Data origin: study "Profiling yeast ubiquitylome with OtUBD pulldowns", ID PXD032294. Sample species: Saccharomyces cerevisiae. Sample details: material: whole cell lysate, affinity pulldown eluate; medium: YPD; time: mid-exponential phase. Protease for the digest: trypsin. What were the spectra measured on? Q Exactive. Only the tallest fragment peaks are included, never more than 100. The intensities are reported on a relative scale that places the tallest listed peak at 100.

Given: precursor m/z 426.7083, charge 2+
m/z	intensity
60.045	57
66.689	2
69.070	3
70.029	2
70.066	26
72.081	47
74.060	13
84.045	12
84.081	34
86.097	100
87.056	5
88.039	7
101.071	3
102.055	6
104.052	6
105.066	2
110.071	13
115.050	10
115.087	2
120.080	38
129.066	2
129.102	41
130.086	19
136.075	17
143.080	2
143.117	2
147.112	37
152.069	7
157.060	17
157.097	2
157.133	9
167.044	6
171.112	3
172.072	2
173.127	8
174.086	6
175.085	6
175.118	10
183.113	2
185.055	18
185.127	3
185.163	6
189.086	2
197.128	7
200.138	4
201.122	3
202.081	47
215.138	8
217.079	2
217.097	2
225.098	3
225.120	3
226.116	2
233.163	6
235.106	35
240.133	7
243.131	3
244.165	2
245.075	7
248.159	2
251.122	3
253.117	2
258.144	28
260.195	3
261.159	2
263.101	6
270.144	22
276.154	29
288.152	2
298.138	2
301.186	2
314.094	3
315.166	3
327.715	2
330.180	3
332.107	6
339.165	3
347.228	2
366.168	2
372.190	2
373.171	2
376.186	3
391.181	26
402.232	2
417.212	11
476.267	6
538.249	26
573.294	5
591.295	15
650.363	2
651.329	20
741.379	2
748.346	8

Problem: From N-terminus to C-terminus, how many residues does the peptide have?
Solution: 7 residues long.

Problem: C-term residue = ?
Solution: K (lysine).

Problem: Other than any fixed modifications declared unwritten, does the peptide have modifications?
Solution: The answer is no.

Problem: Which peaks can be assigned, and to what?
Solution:
147.112 y1
276.154 y2
391.181 y3
538.249 y4
651.329 y5
202.081 b2
315.166 b3
129.102 y1-H2O
130.086 y1-NH3
258.144 y2-H2O
373.171 y3-H2O
748.346 y6-NH3
185.055 b2-NH3
298.138 b3-NH3
60.045 a1
174.086 a2
217.079 internal-DE-CO
233.163 internal-LF-CO
235.106 internal-FD-CO
245.075 internal-DE
261.159 internal-LF
263.101 internal-FD
376.186 internal-LFD
84.045 immonium E-H2O
84.081 immonium K-NH3
86.097 immonium L/I
87.056 immonium N
88.039 immonium D
102.055 immonium E
120.080 immonium F

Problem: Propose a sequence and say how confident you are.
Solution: SNLFDEK (confident)

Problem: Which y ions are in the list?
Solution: y1, y2, y3, y4 and y5.

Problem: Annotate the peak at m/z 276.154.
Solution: The annotation at m/z 276.154 is y2, which stands for the last 2 residues (EK), charge 1+.